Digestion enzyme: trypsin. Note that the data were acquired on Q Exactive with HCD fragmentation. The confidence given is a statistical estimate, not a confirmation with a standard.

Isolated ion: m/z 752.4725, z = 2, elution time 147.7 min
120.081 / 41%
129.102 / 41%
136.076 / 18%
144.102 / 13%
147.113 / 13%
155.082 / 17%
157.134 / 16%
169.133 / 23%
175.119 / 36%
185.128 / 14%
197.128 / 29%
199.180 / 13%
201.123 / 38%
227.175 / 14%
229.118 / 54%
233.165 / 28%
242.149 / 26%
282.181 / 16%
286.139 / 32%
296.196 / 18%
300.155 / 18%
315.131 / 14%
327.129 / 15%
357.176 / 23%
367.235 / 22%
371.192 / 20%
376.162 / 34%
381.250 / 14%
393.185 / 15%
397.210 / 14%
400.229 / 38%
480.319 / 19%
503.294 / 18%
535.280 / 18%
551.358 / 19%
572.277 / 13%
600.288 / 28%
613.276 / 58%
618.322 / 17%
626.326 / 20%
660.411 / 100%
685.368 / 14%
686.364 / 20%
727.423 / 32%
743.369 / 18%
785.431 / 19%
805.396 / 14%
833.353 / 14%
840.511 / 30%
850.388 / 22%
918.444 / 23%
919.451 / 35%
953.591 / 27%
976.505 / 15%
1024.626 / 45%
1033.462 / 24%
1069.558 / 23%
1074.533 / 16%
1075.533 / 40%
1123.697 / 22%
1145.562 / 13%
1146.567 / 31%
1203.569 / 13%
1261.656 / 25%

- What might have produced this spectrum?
  1. ALPVVAIIGRPNVGK (confidence 0.99)

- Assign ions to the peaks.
  129.102 [y1-18], 147.113 [y1], 157.134 [a2], 185.128 [b2], 282.181 [b3], 296.196 [int PVV], 367.235 [int PVVA], 381.250 [b4], 480.319 [b5], 551.358 [b6], 660.411 [y13^2], 727.423 [y7], 840.511 [y8], 953.591 [y9], 1024.626 [y10], 1123.697 [y11]

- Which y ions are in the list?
  y1, y7, y8, y9, y10, y11 and y13.

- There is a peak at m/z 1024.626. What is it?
  For m/z 1024.626, the assignment is y10: the last 10 residues (AIIGRPNVGK), charge 1+.

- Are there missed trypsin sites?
  Missed cleavages: none.